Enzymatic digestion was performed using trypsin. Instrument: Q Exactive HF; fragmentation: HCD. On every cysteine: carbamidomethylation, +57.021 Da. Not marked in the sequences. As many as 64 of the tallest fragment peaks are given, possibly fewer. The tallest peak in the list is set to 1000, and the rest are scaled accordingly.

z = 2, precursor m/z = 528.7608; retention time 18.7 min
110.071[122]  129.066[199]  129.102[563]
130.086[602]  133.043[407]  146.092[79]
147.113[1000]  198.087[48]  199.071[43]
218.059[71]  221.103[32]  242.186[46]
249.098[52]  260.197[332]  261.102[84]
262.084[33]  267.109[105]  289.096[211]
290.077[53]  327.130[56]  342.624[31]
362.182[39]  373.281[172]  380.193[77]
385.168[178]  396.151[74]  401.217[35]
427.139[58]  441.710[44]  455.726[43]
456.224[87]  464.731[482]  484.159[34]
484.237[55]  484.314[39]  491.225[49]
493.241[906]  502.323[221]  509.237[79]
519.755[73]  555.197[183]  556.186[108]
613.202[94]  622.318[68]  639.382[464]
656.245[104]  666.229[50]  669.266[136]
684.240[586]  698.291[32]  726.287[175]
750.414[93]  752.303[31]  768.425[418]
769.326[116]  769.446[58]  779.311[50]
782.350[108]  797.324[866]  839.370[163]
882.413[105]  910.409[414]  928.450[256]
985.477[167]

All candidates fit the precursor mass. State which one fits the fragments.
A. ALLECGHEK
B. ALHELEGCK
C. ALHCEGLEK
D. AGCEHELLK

The answer is D. b and y ions matched: 4 for A, 4 for B, 4 for C and 17 for D.

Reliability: confident, 99%
Matched peaks: 147.113 [y1+] | 493.241 [y8++] | 797.324 [b7+] | 130.086 [y1-NH3+] | 684.240 [b6+] | 129.102 [y1-H2O+] | 464.731 [y7++] | 639.382 [y5+] | 768.425 [y6+] | 910.409 [b8+] | 133.043 [imm C(cam)] | 260.197 [y2+] | 928.450 [y7+] | 502.323 [y4+] | 289.096 [b3+] | 129.066 [b2+] | 555.197 [b5+] | 373.281 [y3+] | 985.477 [y8+] | 110.071 [imm H] | 769.326 [a7+] | 882.413 [a8+] | 267.109 [int(EH)] | 656.245 [a6+] | 750.414 [y6-H2O+] | 261.102 [a3+] | 509.237 [int(EHEL)] | 380.193 [int(HEL)] | 396.151 [int(EHE)] | 519.755 [precursor-H2O++] | 218.059 [int(GC)] | 427.139 [int(CEH)] | 484.237 [y8-H2O++] | 249.098 [int(EH-H2O)] | 779.311 [b7-H2O+] | 666.229 [b6-H2O+] | 242.186 [y2-H2O+] | 455.726 [y7-H2O++] | 362.182 [int(HEL-H2O)] | 484.314 [y4-H2O+] | 484.159 [int(GCEH)] | 342.624 [b6++]